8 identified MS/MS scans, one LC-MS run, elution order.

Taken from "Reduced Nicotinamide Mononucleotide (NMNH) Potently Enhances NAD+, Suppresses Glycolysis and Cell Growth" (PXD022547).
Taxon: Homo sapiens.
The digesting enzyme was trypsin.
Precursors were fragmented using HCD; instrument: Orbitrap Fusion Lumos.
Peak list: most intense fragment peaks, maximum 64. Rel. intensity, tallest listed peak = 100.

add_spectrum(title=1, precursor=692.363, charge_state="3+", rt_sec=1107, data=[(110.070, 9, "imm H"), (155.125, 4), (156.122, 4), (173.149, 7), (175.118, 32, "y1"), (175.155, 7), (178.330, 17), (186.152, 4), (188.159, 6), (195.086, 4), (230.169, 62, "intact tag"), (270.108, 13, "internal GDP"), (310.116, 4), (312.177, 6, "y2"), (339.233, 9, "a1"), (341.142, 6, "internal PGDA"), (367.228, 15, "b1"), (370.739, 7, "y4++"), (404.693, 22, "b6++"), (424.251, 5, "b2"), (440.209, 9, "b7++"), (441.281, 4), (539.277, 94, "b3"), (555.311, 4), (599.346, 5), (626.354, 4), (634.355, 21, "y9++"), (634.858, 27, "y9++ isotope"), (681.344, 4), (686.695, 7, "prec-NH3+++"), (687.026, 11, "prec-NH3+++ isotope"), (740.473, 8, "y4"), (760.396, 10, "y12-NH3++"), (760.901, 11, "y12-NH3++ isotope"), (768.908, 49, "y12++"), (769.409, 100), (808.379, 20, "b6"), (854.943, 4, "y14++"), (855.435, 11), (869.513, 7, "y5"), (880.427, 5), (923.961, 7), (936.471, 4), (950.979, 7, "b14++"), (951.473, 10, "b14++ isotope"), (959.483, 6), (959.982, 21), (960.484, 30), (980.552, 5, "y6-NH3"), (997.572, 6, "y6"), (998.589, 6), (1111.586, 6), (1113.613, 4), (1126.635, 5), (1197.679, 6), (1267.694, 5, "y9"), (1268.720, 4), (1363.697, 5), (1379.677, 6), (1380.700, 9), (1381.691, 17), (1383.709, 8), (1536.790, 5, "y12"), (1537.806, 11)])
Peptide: [TMT6plex]-HGDPGDAAQQEAK[TMT6plex]HR, confident
Backbone bonds with an ion: 10 of 14
Species: Homo sapiens

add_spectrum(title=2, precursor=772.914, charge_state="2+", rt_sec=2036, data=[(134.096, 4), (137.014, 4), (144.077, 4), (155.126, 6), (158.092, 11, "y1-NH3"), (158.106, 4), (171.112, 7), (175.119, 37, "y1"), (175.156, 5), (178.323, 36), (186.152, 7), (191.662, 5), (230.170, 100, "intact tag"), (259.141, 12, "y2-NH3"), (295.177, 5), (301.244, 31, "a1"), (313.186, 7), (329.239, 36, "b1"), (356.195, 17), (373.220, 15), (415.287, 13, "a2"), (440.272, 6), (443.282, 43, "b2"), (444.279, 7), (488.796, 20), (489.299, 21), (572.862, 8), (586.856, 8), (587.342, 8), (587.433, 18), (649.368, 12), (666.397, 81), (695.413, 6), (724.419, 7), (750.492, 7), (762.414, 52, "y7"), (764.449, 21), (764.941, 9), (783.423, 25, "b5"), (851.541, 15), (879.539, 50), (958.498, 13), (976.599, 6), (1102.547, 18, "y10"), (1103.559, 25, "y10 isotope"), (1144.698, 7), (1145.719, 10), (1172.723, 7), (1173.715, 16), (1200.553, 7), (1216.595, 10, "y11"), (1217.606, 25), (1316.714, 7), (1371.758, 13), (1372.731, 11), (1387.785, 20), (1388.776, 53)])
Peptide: [TMT6plex]-VNPQDGTNTLTR, fairly confident
Backbone bonds with an ion: 4 of 11
Species: Homo sapiens

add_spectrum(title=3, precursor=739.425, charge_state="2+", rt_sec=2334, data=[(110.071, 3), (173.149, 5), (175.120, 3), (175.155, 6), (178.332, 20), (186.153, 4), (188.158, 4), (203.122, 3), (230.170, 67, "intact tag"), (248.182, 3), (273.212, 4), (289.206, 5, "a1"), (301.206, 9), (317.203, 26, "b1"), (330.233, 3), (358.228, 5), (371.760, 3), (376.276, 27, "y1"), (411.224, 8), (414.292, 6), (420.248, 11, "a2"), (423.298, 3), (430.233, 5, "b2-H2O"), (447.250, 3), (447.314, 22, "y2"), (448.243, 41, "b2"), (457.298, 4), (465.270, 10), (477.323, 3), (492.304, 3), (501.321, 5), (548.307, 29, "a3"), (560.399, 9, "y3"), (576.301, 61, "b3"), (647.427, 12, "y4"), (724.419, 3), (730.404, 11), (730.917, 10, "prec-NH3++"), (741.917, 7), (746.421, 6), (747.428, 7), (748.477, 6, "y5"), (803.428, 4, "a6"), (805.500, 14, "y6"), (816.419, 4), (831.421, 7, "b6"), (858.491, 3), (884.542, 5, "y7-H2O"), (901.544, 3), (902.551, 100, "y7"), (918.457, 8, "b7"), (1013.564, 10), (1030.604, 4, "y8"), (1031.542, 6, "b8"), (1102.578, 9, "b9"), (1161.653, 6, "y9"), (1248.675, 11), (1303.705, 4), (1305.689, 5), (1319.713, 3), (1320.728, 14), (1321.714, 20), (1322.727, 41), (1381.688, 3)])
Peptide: [TMT6plex]-SMQPGTSLAK[TMT6plex], confident
Backbone bonds with an ion: 9 of 9
Species: Homo sapiens

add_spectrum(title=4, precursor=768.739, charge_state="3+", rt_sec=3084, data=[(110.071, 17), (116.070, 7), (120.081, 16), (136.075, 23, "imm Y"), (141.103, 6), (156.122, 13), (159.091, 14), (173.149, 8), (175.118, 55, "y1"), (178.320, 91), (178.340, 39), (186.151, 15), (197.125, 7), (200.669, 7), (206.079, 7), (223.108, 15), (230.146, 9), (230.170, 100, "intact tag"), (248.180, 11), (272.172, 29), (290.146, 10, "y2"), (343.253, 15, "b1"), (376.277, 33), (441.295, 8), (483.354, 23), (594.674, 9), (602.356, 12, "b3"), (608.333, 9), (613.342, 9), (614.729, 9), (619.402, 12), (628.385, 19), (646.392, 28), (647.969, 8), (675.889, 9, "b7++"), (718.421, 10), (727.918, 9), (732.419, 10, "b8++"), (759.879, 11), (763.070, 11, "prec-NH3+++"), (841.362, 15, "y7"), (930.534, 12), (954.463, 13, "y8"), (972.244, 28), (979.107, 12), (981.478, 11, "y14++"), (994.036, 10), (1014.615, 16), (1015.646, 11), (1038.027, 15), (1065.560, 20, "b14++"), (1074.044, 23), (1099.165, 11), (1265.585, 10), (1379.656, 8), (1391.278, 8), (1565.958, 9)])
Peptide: [TMT6plex]-LVC[Carbamidomethyl]YNNK[TMT6plex]ITASYEDR, fairly confident
Backbone bonds with an ion: 6 of 14
Species: Homo sapiens

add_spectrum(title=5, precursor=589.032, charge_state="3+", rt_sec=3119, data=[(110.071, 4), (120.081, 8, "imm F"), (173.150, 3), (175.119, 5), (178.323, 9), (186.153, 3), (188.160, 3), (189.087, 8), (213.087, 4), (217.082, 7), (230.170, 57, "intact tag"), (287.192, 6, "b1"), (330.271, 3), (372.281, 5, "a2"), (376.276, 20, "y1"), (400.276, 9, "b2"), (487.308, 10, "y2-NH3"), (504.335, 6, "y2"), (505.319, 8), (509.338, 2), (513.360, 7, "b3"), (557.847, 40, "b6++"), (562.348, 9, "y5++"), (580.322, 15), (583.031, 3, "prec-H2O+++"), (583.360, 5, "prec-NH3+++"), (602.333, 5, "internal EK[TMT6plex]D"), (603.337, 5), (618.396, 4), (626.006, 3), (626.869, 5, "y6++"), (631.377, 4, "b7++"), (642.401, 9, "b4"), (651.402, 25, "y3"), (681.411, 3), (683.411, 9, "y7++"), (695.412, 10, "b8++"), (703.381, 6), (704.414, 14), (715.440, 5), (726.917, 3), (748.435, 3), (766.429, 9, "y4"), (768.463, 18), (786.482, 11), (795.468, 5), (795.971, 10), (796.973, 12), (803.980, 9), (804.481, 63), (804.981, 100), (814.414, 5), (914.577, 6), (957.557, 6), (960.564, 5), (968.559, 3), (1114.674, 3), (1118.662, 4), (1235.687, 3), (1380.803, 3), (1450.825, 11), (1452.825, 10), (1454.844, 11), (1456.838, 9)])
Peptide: [TMT6plex]-GLLEK[TMT6plex]DFQK[TMT6plex], confident
Backbone bonds with an ion: 8 of 8
Species: Homo sapiens

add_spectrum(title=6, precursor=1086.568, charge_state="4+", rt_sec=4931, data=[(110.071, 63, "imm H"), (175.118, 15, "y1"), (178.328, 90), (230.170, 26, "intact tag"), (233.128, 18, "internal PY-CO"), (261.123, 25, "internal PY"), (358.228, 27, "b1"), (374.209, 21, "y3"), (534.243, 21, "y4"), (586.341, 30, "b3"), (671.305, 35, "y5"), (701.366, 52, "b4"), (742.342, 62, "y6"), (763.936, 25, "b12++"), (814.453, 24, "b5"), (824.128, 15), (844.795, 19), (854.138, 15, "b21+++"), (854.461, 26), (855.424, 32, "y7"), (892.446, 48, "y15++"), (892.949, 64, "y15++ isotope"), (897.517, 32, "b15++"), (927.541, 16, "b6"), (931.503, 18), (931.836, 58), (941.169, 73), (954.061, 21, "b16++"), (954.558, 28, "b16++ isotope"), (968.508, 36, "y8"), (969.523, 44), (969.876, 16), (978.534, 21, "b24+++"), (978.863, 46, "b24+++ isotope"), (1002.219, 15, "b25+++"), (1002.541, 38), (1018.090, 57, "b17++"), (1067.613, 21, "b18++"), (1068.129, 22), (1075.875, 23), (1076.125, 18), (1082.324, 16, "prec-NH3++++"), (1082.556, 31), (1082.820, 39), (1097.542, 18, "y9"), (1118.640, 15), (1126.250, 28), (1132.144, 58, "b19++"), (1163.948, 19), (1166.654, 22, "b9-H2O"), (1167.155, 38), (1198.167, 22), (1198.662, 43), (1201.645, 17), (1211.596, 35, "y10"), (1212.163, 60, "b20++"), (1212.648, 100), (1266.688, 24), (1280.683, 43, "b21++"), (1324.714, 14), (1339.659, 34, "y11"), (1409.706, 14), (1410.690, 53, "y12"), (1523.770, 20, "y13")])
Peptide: [TMT6plex]-QIDDILSVASVRPAVLQVEC[Carbamidomethyl]HPYLAQNELIAHC[Carbamidomethyl]QAR, confident
Backbone bonds with an ion: 25 of 35
Species: Homo sapiens

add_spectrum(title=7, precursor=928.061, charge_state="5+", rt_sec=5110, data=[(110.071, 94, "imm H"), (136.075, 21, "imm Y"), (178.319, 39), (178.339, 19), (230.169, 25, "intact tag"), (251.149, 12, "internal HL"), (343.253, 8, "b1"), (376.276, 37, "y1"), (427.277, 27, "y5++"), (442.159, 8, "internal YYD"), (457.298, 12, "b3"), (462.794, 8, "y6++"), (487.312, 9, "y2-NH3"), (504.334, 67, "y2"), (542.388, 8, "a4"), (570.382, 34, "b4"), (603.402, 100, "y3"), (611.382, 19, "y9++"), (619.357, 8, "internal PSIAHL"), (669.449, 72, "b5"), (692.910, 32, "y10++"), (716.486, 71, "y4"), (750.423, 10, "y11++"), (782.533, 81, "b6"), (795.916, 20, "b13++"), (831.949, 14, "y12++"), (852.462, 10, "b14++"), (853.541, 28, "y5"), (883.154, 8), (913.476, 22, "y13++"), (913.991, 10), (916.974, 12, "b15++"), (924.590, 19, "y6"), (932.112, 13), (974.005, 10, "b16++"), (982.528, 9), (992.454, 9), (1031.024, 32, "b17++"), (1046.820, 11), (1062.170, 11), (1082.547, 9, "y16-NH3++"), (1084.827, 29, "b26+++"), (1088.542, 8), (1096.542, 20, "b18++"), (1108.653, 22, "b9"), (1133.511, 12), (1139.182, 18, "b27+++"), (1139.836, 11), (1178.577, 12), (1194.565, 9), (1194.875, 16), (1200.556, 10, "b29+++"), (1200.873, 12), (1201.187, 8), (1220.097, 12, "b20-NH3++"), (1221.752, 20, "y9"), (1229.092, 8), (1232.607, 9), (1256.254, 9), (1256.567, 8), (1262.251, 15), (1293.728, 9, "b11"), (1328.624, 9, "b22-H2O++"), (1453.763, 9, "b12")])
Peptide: [TMT6plex]-LGGIVLPNDGQC[Carbamidomethyl]HLENNMYTMSHYYDYPSIAHLVQK[TMT6plex], confident
Backbone bonds with an ion: 26 of 35
Species: Homo sapiens

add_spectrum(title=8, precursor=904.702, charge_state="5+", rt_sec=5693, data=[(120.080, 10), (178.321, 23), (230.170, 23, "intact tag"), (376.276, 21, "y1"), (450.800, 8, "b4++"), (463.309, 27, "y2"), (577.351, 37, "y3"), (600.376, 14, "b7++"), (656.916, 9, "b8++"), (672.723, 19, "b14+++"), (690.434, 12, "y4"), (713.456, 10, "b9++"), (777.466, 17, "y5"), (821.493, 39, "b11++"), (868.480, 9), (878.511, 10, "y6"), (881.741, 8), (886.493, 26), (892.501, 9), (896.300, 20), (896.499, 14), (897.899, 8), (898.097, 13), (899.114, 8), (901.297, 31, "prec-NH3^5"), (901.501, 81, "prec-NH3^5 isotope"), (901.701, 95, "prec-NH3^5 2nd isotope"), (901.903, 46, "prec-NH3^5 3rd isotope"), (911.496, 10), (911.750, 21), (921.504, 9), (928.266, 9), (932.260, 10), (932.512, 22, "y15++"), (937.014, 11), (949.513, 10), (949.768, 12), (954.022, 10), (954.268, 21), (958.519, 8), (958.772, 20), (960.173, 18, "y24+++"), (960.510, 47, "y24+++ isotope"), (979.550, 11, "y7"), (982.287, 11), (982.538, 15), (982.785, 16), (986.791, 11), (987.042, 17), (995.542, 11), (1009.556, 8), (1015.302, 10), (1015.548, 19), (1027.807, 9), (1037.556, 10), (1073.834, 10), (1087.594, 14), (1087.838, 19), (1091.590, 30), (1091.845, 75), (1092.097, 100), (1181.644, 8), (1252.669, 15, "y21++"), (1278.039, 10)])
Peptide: [TMT6plex]-ALEK[TMT6plex]GIEILTDMSRPVELSDRETLLNSATTSLNSK[TMT6plex], fairly confident
Backbone bonds with an ion: 14 of 34
Species: Homo sapiens